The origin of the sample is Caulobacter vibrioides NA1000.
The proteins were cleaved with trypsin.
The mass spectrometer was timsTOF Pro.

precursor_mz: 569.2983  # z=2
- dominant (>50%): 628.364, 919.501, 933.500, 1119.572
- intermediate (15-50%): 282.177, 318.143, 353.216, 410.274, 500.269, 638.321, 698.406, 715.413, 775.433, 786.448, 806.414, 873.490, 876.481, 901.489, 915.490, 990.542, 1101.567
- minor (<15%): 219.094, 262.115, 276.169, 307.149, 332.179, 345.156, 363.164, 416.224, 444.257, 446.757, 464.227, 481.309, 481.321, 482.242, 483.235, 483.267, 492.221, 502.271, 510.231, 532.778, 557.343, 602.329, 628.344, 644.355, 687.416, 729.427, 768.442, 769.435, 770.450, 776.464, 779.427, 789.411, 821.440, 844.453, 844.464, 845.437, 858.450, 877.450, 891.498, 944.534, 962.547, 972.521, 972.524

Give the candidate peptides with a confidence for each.
GFGTFKPALAE
Assignment confidence: 99%
Lower-ranked matches: none close

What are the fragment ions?
y2+ (219.094); b3+ (262.115); int(FK) (276.169); y3+ (332.179); b4-H2O+ (345.156); int(PALA) (353.216); b4+ (363.164); int(KPAL) (410.274); int(FKPA) (444.257); b5-H2O+ (492.221); y5+ (500.269); b5+ (510.231); y6+ (628.364); b6+ (638.321); y7+ (775.433); b8+ (806.414); y8+ (876.481); a9+ (891.498); b9-H2O+ (901.489); y9-H2O+ (915.490); b9+ (919.501); y9+ (933.500); b10-H2O+ (972.524); b10+ (990.542)